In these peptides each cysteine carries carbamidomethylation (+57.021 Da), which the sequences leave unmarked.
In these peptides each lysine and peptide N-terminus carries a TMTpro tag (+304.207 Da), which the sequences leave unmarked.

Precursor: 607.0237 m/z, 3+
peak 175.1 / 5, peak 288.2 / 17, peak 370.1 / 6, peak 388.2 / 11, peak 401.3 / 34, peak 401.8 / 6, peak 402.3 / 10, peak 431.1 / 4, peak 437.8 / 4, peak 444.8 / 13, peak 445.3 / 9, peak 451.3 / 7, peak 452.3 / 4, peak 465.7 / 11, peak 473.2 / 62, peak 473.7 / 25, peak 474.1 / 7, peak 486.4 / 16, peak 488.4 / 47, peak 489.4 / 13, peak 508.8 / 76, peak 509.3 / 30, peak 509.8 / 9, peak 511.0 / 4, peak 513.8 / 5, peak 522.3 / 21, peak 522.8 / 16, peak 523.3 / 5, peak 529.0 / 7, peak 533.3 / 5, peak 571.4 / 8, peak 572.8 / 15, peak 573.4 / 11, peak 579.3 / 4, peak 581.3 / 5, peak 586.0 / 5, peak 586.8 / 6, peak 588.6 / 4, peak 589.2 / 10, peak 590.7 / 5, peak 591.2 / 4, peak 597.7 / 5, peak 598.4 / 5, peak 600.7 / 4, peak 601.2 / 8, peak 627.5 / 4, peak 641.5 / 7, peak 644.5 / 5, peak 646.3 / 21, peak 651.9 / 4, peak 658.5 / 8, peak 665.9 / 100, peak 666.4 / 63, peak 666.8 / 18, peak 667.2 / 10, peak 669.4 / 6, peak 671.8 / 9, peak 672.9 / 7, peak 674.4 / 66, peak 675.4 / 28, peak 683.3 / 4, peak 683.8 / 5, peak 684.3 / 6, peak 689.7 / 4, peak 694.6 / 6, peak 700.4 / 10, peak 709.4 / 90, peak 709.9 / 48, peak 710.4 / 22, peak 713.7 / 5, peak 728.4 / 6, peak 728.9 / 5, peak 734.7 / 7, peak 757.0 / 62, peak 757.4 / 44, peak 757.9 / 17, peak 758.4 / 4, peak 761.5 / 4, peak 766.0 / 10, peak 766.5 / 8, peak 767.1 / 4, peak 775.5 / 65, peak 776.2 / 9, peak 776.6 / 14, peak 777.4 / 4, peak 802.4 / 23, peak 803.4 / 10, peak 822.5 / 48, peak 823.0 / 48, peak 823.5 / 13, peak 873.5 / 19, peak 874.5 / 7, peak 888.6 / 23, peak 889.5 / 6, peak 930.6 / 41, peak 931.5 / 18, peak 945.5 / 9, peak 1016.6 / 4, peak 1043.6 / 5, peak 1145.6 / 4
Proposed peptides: {"DILEIGAQWSILR isolated at M+1": "very likely, 90%", "SPIATIRTDSAINR": "long shot, 5%"}
The evidence is split between these peptides.
Explained intensity: 58%
Bonds covered: 11 of 12
Stretches of unproven order: D1-I2
Fragment annotation (first sequence):
| m/z | ion |
|---|---|
| 175.1 | y1 |
| 288.2 | y2 |
| 401.3 | y3 |
| 488.4 | y4 |
| 674.4 | y5 |
| 802.4 | y6 |
| 401.8 | y6++ |
| 873.5 | y7 |
| 930.6 | y8 |
| 465.7 | y8++ |
| 1043.6 | y9 |
| 522.3 | y9++ |
| 586.8 | y10++ |
| 533.3 | b2 |
| 646.3 | b3 |
| 775.5 | b4 |
| 388.2 | b4++ |
| 888.6 | b5 |
| 945.5 | b6 |
| 473.2 | b6++ |
| 1016.6 | b7 |
| 508.8 | b7++ |
| 572.8 | b8++ |
| 665.9 | b9++ |
| 709.4 | b10++ |
| 766.0 | b11++ |
| 822.5 | b12++ |
| 757.0 | b11-H2O++ |
| 489.4 | y4 13C |
| 675.4 | y5 13C |
| 803.4 | y6 13C |
| 874.5 | y7 13C |
| 889.5 | b5 13C |
| 931.5 | y8 13C |

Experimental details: Sampled organism(s): Macaca mulatta. Seminal fluid proteins digested on S-Trap micro with trypsin, labelled with TMTpro 18-plex in two plexes with pooled references; 2D reversed-phase fractionation (20 fractions), 140-min LC, Orbitrap Fusion SPS-MS3. Recorded for this sample: run type: fraction series; material: seminal fluid; mixed conditions: pre-THC, moderate THC, heavy THC and post-discontinuation samples plus pooled reference. Peptides were produced with trypsin as the protease. Spectra from Orbitrap Fusion. Fragment tolerance: 0.5 m/z.